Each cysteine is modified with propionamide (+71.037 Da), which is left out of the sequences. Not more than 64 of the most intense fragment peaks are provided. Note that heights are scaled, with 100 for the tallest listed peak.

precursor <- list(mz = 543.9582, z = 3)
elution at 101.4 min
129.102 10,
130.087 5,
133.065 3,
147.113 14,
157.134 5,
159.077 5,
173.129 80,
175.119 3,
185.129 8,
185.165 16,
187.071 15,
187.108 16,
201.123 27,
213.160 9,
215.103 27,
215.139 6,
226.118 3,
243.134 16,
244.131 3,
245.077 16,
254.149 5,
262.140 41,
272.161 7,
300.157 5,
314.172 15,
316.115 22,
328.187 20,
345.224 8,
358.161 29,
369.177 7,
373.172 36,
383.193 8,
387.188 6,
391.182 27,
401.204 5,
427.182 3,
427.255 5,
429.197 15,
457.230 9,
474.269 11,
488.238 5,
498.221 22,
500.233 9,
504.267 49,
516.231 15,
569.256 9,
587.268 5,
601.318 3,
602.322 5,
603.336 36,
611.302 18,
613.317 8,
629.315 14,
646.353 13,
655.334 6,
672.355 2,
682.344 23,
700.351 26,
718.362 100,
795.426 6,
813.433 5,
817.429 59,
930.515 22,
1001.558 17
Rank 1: SLADELALVDVLEDK [99%]
Mods: none
Calculated mass: 1628.8509 Da
Explained intensity: 91%
Backbone bonds with an ion: 13 of 14
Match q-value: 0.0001
Precursor neutral mass: 1628.853 Da
Order not fixed by the main ion series: S1-L2
Ion assignments: 129.102 y1-H2O+, 130.087 y1-NH3+, 147.113 y1+, 157.134 int LA-CO, 159.077 int AD-CO, 173.129 a2+, 185.129 int LA, 185.165 int LV-CO, 187.071 int AD, 187.108 int VD-CO, 201.123 b2+, 213.160 int LV, 215.103 int VD, 215.139 int EL-CO, 243.134 int EL, 244.131 y2-H2O+, 245.077 int DE, 254.149 b3-H2O+, 262.140 y2+, 272.161 b3+, 300.157 int LAD, 314.172 int ELA, 316.115 int ADE, 328.187 int LVD, 358.161 int DEL, 369.177 b4-H2O+, 373.172 y3-H2O+, 387.188 b4+, 391.182 y3+, 427.255 int ELAL, 429.197 int LADE, 457.230 int DVLE, 488.238 a5+, 498.221 b5-H2O+, 504.267 y4+, 516.231 b5+, 601.318 a6+, 603.336 y5+, 611.302 b6-H2O+, 629.315 b6+, 672.355 a7+, 682.344 b7-H2O+, 700.351 b7+, 718.362 y6+, 795.426 b8-H2O+, 813.433 b8+, 817.429 y7+, 930.515 y8+, 1001.558 y9+

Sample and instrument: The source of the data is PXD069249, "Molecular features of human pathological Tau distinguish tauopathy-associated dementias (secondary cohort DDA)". Sample from Homo sapiens. The proteins had been digested by trypsin. How were the spectra acquired? On Q Exactive HF, using HCD.